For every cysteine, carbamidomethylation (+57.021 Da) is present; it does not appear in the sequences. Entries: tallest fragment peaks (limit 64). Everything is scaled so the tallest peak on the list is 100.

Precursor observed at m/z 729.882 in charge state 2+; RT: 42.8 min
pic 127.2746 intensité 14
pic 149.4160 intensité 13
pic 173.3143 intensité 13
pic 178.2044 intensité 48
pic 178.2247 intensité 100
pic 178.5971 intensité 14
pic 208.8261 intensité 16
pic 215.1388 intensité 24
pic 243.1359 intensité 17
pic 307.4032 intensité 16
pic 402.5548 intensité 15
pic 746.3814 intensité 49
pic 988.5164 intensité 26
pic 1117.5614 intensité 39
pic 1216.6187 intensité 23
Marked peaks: 746.3814 [y6] | 988.5164 [y7] | 1117.5614 [y8] | 1216.6187 [y9] | 243.1359 [b2] | 215.1388 [a2]
Putative peptide: ELVEK[GG]NSQLER
Probability: 0.90
Elemental formula: C60H103N19O23; Monoisotopic mass: 1457.7474 Da; Bonds covered: 4 of 10; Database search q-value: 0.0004; From protein: TSC22 domain family protein 3 (TSC22D3, Q99576); Position in protein: 82-92; Precursor neutral mass: 1457.749 Da; Order not shown by the fragments: E1-L2, N6-R11

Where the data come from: The sample derives from Homo sapiens. Cleaved with trypsin. Peptides were fragmented with HCD and the spectra were recorded on Orbitrap Fusion Lumos.